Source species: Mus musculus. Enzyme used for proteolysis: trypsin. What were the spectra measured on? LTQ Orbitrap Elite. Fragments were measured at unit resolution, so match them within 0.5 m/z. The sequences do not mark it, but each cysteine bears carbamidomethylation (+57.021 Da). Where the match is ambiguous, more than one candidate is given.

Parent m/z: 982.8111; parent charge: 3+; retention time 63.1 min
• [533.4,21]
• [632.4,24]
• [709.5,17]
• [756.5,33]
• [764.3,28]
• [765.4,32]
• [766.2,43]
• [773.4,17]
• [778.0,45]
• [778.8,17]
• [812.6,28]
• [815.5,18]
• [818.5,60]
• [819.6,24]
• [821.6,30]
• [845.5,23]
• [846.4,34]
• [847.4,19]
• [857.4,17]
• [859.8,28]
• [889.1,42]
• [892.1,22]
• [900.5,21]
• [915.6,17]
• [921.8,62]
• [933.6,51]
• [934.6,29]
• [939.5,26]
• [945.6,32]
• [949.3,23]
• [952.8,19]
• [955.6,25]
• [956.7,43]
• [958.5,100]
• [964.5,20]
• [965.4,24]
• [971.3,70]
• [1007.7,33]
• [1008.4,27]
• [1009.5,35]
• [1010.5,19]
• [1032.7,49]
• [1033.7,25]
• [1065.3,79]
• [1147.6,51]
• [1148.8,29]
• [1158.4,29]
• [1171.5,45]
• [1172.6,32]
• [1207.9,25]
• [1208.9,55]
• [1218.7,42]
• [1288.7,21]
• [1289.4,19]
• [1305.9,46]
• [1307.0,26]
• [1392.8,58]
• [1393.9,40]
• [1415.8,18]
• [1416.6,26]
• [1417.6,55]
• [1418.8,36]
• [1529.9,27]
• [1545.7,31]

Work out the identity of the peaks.
y5 533.4; y6 632.4; b13++ 709.5; y15++ 765.4; b8 773.4; b14++ 778.0; b15-H2O++ 812.6; y8 818.5; y8 M+1 819.6; b15++ 821.6; y24+++ 859.8; b17++ 900.5; y9-H2O or y26-H2O+++ 915.6; y26+++ 921.8; y9 933.6; y9 M+1 934.6; b19++ 1007.7; y10 1032.7; y10 M+1 1033.7; b20++ 1065.3; y11 1147.6; y11 M+1 1148.8; b22++ 1158.4; b11 1171.5; b11 M+1 1172.6; b23++ 1207.9; y23++ 1208.9; y12 1218.7; y24++ or y13-NH3 1288.7; y13 1305.9; y13 M+1 1307.0; y14 1392.8; y14 M+1 1393.9; b13 or y27++ 1417.6; y15 1529.9

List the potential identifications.
#1 LAGECGGKNFHFVHSSADVDSVVSGTLR - 99%

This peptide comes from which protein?
Delta-1-pyrroline-5-carboxylate dehydrogenase, mitochondrial (Aldh4a1, Q8CHT0), residues 310 to 337.

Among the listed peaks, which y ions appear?
y5, y6, y8, y9, y10, y11, y12, y13, y14, y15, y23, y24 and y26.

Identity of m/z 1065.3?
mz=1065.3; ion=b20++; description=the first 20 residues (LAGECGGKNFHFVHSSADVD), charge 2+